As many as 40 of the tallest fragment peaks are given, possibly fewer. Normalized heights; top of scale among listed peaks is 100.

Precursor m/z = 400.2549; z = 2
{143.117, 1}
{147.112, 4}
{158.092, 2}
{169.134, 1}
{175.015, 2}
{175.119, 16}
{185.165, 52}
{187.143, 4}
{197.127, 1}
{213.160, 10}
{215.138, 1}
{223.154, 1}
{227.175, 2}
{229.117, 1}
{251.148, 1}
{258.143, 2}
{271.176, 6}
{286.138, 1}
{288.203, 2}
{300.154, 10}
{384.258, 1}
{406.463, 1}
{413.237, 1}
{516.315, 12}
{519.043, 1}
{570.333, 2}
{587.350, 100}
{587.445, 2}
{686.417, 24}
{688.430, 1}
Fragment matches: y_1 (175.119) | y_2 (288.203) | y_4 (516.315) | y_5 (587.350) | y_6 (686.417) | b_2 (213.160) | y_1-NH3 (158.092) | y_2-NH3 (271.176) | y_3-NH3 (384.258) | a_2 (185.165) | LI internal (227.175) | DL internal (229.117) | VAD internal (286.138) | ADL internal (300.154) | ADLI internal (413.237)
Interpretation: LVADLIR
Reliability: low, 45%
Other contenders: IVAEVLR (low, 40%); other (very low, 15%)
The evidence is split between these peptides.
Observed mass: 798.495 Da

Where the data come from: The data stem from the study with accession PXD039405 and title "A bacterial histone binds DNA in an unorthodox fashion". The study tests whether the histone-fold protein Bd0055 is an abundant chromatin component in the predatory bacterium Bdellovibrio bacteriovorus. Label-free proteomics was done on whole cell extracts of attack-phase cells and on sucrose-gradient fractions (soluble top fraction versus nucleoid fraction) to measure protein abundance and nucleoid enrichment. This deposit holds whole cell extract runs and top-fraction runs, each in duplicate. The sample: organism: Bdellovibrio bacteriovorus; material: cells; extract: whole cell extract; method: Q Exactive, HCD, 120 min gradient. Enzyme: trypsin. The method of fragmentation was HCD.